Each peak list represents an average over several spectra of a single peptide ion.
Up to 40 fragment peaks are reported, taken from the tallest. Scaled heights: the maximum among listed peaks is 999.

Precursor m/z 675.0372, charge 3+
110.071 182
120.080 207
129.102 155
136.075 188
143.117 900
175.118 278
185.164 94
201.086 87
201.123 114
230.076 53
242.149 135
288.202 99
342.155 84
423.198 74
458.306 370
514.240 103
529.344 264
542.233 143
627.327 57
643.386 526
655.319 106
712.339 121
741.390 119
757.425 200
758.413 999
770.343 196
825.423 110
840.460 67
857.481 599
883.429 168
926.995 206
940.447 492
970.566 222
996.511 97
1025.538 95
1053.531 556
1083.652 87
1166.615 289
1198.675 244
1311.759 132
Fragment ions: 758.413 [y7+], 143.117 [a2+], 857.481 [y8+], 1053.531 [b10+], 643.386 [y6+], 940.447 [b9+], 458.306 [y4+], 1166.615 [b11+], 175.118 [y1+], 529.344 [y5+], 1198.675 [y11+], 970.566 [y9+], 120.080 [imm F], 926.995 [y17++], 110.071 [imm H], 242.149 [b3+], 1311.759 [y12+], 712.339 [b7+], 741.390 [y7-NH3+], 825.423 [b8+], 288.202 [y2+], 1025.538 [a10+], 201.086 [internal AE], 1083.652 [y10+], 342.155 [internal FGH], 423.198 [internal GHID], 840.460 [y8-NH3+], 230.076 [internal N(+0.98)N]
Possible peptides: {"AVAEFGHIDILVN(+0.98)NAGLIR": "95%"}
Theoretical neutral mass: 2022.0898 Da
Explained intensity: 82%
Backbone bonds with an ion: 13 of 18
From protein: 2-dehydro-3-deoxy-D-gluconate 5-dehydrogenase (kduD, P37769)
Order taken from the database: A1-V2, E4-H7, G16-L17

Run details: Sample: Escherichia coli. The spectra were recorded with HCD fragmentation.